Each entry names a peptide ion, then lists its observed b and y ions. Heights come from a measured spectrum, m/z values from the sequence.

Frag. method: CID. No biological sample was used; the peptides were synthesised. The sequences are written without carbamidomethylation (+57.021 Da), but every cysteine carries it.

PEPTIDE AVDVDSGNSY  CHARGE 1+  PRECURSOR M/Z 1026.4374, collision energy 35
955.400 / 20 (y9),
856.332 / 180 (y8),
845.364 / 1000 (b9),
758.332 / 390 (b8),
741.305 / 410 (y7),
644.289 / 160 (b7),
642.237 / 270 (y6),
587.267 / 170 (b6),
527.210 / 230 (y5),
500.235 / 100 (b5),
440.178 / 10 (y4),
385.208 / 30 (b4),
383.156 / 20 (y3)

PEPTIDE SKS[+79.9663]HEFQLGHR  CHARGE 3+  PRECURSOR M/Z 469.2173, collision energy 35
924.361 / 10 (b7),
886.453 / 20 (y7),
796.303 / 30 (b6),
757.410 / 70 (y6),
659.806 / 110 (y10²⁺),
649.234 / 70 (b5),
616.266 / 200 (b10²⁺),
610.342 / 270 (y5),
595.759 / 200 (y9²⁺),
520.192 / 70 (b4),
519.226 / 160 (b8²⁺),
512.260 / 300 (y8²⁺),
482.283 / 750 (y4),
443.730 / 130 (y7²⁺),
398.655 / 170 (b6²⁺),
383.133 / 170 (b3),
379.209 / 240 (y6²⁺),
369.199 / 1000 (y3),
325.121 / 50 (b5²⁺),
312.178 / 120 (y2),
305.675 / 90 (y5²⁺),
260.599 / 60 (b4²⁺),
241.645 / 100 (y4²⁺),
216.134 / 190 (b2),
185.103 / 130 (y3²⁺),
175.119 / 160 (y1),
156.593 / 20 (y2²⁺)

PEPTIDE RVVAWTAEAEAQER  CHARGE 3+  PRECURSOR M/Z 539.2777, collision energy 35
913.489 / 143 (b8),
903.417 / 95 (y8),
832.380 / 238 (y7),
784.446 / 238 (b7),
721.357 / 286 (b13²⁺),
713.409 / 286 (b6),
703.337 / 428 (y6),
656.836 / 476 (b12²⁺),
632.300 / 571 (y5),
612.362 / 238 (b5),
592.807 / 571 (b11²⁺),
557.288 / 381 (b10²⁺),
503.257 / 524 (y4),
502.736 / 238 (y9²⁺),
492.767 / 714 (b9²⁺),
457.248 / 476 (b8²⁺),
452.212 / 143 (y8²⁺),
432.220 / 428 (y3),
426.282 / 143 (b4),
416.693 / 143 (y7²⁺),
392.727 / 1000 (b7²⁺),
357.208 / 48 (b6²⁺),
355.245 / 95 (b3),
352.172 / 143 (y6²⁺),
304.162 / 190 (y2),
175.119 / 143 (y1)

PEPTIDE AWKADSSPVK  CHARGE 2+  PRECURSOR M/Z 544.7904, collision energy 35
942.468 / 90 (b9),
843.400 / 10 (b8),
831.457 / 560 (y8),
746.347 / 40 (b7),
703.362 / 1000 (y7),
659.315 / 30 (b6),
632.325 / 300 (y6),
572.283 / 180 (b5),
517.298 / 370 (y5),
509.272 / 170 (y9²⁺),
471.738 / 20 (b9²⁺),
457.256 / 140 (b4),
430.266 / 40 (y4),
422.203 / 20 (b8²⁺),
416.232 / 540 (y8²⁺),
386.219 / 40 (b3),
343.234 / 70 (y3),
259.153 / 20 (y5²⁺),
258.124 / 170 (b2)

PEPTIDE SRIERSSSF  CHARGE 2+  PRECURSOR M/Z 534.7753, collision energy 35
825.410 / 1000 (y7),
712.326 / 600 (y6),
583.283 / 600 (y5),
491.259 / 133 (y8²⁺),
486.267 / 733 (b4),
452.236 / 800 (b8²⁺),
408.720 / 200 (b7²⁺),
365.204 / 200 (b6²⁺),
357.224 / 133 (b3),
356.667 / 133 (y6²⁺),
340.150 / 67 (y3),
321.688 / 533 (b5²⁺),
253.118 / 267 (y2),
244.140 / 267 (b2),
166.086 / 200 (y1)

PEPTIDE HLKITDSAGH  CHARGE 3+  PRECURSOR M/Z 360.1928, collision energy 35
700.326 / 50 (y7),
587.242 / 90 (y6),
492.329 / 40 (b4),
486.194 / 240 (y5),
471.256 / 340 (y9²⁺),
462.251 / 120 (b9²⁺),
414.714 / 130 (y8²⁺),
398.222 / 20 (b7²⁺),
379.245 / 50 (b3),
371.167 / 260 (y4),
354.706 / 1000 (b6²⁺),
350.667 / 50 (y7²⁺),
297.192 / 80 (b5²⁺),
294.125 / 50 (y6²⁺),
284.135 / 70 (y3),
251.150 / 150 (b2),
246.668 / 60 (b4²⁺),
213.098 / 70 (y2),
156.077 / 160 (y1)

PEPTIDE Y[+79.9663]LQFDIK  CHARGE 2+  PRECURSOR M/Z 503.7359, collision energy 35
860.359 / 400 (b6),
763.435 / 20 (y6),
747.275 / 130 (b5),
650.351 / 990 (y5),
632.248 / 170 (b4),
522.292 / 1000 (y4),
485.180 / 280 (b3),
375.224 / 210 (y3),
357.121 / 610 (b2),
260.197 / 140 (y2),
147.113 / 40 (y1)

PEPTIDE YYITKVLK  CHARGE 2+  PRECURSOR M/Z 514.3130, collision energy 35
881.513 / 110 (b7),
864.555 / 90 (y7),
768.429 / 40 (b6),
701.492 / 1000 (y6),
669.361 / 20 (b5),
588.408 / 370 (y5),
541.266 / 20 (b4),
487.360 / 60 (y4),
441.260 / 20 (b7²⁺),
440.218 / 100 (b3),
432.781 / 140 (y7²⁺),
384.718 / 10 (b6²⁺),
359.265 / 50 (y3),
351.250 / 40 (y6²⁺),
327.134 / 350 (b2),
260.197 / 30 (y2),
147.113 / 20 (y1)

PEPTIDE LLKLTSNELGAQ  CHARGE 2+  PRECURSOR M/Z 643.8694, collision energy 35
1140.662 / 1000 (b11),
1069.625 / 240 (b10),
1060.563 / 260 (y10),
1012.604 / 720 (b9),
932.468 / 320 (y9),
899.520 / 290 (b8),
819.384 / 240 (y8),
770.477 / 210 (b7),
718.337 / 380 (y7),
656.434 / 140 (b6),
631.305 / 220 (y6),
587.327 / 150 (y11²⁺),
570.835 / 440 (b11²⁺),
569.402 / 540 (b5),
535.316 / 70 (b10²⁺),
530.785 / 160 (y10²⁺),
517.262 / 190 (y5),
506.806 / 40 (b9²⁺),
468.354 / 260 (b4),
450.263 / 60 (b8²⁺),
388.219 / 250 (y4),
385.742 / 30 (b7²⁺),
355.270 / 100 (b3),
275.135 / 190 (y3),
227.175 / 40 (b2),
218.114 / 60 (y2)

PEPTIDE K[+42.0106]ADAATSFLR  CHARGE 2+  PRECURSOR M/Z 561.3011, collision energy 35
951.489 / 100 (y9),
947.483 / 50 (b9),
880.452 / 1000 (y8),
834.399 / 30 (b8),
765.425 / 320 (y7),
694.388 / 480 (y6),
687.331 / 20 (b7),
623.351 / 530 (y5),
600.299 / 70 (b6),
522.303 / 240 (y4),
499.251 / 220 (b5),
435.271 / 90 (y3),
428.214 / 230 (b4),
357.177 / 300 (b3),
288.203 / 100 (y2),
242.150 / 240 (b2),
175.119 / 30 (y1)

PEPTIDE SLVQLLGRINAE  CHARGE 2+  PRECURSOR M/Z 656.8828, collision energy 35
1013.574 / 273 (y9),
885.515 / 273 (y8),
867.541 / 727 (b8),
772.431 / 636 (y7),
711.440 / 182 (b7),
613.367 / 273 (y11²⁺),
602.326 / 364 (y5),
583.356 / 909 (b11²⁺),
556.825 / 273 (y10²⁺),
547.838 / 91 (b10²⁺),
541.334 / 1000 (b5),
507.291 / 182 (y9²⁺),
446.225 / 182 (y4),
428.250 / 182 (b4),
300.192 / 91 (b3)

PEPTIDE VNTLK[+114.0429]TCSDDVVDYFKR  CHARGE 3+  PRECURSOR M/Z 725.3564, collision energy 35
1248.552 / 20 (b10),
1243.595 / 20 (y10),
1156.563 / 20 (y9),
1133.526 / 30 (b9),
1041.536 / 40 (y8),
1037.997 / 90 (y16²⁺),
1018.499 / 30 (b8),
1000.475 / 40 (b16²⁺),
980.975 / 1000 (y15²⁺),
936.428 / 30 (b15²⁺),
931.467 / 440 (b7),
930.451 / 540 (y14²⁺),
926.509 / 120 (y7),
873.909 / 820 (y13²⁺),
862.893 / 30 (b14²⁺),
827.441 / 270 (y6),
781.362 / 30 (b13²⁺),
771.436 / 60 (b6),
752.840 / 550 (y12²⁺),
728.373 / 50 (y5),
702.317 / 250 (y11²⁺),
674.314 / 70 (b11²⁺),
670.388 / 500 (b5),
624.780 / 70 (b10²⁺),
622.301 / 110 (y10²⁺),
613.346 / 290 (y4),
578.785 / 80 (y9²⁺),
567.266 / 40 (b9²⁺),
521.272 / 150 (y8²⁺),
509.753 / 60 (b8²⁺),
466.237 / 20 (b7²⁺),
463.758 / 100 (y7²⁺),
450.282 / 80 (y3),
428.250 / 40 (b4),
414.224 / 90 (y6²⁺),
386.222 / 20 (b6²⁺),
364.690 / 40 (y5²⁺),
315.166 / 70 (b3),
307.176 / 50 (y4²⁺),
303.214 / 20 (y2),
214.119 / 80 (b2)

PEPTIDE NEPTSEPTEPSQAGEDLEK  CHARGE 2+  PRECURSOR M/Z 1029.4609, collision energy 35
1814.829 / 20 (y17),
1669.682 / 20 (b16),
1616.729 / 40 (y15),
1554.655 / 20 (b15),
1529.697 / 50 (y14),
1400.654 / 890 (y13),
1368.591 / 40 (b13),
1303.601 / 10 (y12),
1297.554 / 40 (b12),
1202.554 / 30 (y11),
1073.511 / 680 (y10),
985.411 / 290 (b9),
976.458 / 10 (y9),
907.918 / 1000 (y17²⁺),
889.426 / 30 (y8),
808.868 / 20 (y15²⁺),
761.368 / 80 (y7),
700.831 / 40 (y13²⁺),
690.330 / 70 (y6),
658.268 / 120 (b6),
633.309 / 20 (y5),
537.259 / 10 (y10²⁺),
529.225 / 30 (b5),
504.266 / 20 (y4),
442.193 / 20 (b4),
389.239 / 30 (y3)

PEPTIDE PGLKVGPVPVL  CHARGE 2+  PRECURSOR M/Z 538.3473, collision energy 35
978.635 / 30 (y10),
944.593 / 30 (b10),
921.613 / 20 (y9),
845.524 / 10 (b9),
808.529 / 30 (y8),
748.472 / 1000 (b8),
680.434 / 40 (y7),
649.403 / 20 (b7),
581.366 / 30 (y6),
552.350 / 20 (b6),
524.344 / 30 (y5),
495.329 / 90 (b5),
472.800 / 760 (b10²⁺),
423.266 / 260 (b9²⁺),
396.261 / 80 (b4),
374.739 / 30 (b8²⁺),
328.223 / 510 (y3),
325.205 / 20 (b7²⁺),
268.166 / 30 (b3),
231.170 / 20 (y2)